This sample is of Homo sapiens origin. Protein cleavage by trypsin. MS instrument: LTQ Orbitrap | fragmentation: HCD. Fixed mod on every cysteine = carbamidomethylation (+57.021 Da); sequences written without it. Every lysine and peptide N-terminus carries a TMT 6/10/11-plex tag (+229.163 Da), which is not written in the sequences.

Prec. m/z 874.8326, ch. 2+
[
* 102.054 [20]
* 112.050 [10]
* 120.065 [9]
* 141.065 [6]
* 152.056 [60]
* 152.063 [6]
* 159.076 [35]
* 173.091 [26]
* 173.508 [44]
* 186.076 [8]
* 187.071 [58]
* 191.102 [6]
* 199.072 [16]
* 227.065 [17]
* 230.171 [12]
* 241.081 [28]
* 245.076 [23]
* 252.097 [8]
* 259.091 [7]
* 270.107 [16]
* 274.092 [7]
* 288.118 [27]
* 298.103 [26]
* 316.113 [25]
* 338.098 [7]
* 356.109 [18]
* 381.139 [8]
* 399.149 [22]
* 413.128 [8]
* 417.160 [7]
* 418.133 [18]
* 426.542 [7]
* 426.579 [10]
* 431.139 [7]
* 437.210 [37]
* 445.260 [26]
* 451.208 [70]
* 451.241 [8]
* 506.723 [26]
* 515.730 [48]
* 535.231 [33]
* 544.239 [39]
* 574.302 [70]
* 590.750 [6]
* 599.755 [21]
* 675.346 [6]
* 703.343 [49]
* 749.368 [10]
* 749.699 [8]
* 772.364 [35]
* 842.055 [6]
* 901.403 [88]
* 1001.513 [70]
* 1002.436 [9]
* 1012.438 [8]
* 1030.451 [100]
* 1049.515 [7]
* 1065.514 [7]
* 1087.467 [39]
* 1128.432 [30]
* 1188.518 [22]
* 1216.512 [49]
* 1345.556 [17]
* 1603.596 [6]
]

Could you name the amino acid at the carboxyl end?
Threonine, written T.

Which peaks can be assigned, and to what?
ion	m/z
y1-H2O	102.054
y1	120.065
y2-H2O	173.091
y2	191.102
whole tag	230.171
y3-H2O	288.118
int EEG-H2O	298.103
int EEG	316.113
y4-H2O	417.160
int GEED	431.139
b2	445.260
b3	574.302
a4	675.346
b4	703.343
b5-H3PO4	772.364
b6-H3PO4	901.403
b7-H3PO4	1030.451
b8-H3PO4	1087.467
b7	1128.432
b9-H3PO4	1216.512
b10-H3PO4	1345.556

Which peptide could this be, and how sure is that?
SQEES(ph)EEGEEDAT
Confidence: 99%

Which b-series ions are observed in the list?
b2, b3, b4 and b7.

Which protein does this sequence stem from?
Secretogranin-1 (CHGB, P05060), residues 259 to 271.